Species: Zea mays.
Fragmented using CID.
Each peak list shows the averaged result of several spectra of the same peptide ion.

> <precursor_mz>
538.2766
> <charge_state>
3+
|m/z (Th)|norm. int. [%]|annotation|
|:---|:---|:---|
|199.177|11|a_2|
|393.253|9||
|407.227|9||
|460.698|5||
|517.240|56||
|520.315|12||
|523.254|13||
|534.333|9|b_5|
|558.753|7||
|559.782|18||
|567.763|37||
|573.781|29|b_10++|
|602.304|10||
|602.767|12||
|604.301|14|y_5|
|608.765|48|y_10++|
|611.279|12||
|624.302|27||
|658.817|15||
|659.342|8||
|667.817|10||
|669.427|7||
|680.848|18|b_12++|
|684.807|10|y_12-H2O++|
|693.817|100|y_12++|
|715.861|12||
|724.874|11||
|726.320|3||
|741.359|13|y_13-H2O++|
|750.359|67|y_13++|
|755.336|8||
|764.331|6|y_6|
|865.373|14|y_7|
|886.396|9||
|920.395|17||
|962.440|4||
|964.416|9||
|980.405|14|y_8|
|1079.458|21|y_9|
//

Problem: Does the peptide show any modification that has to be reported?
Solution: Yes, the peptide carries carbamidomethylation on C9.

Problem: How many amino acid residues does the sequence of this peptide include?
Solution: 14 residues long.

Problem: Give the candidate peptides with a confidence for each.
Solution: LLAVHVDTC[+57.0215]HLTSF
Certainty: 0.99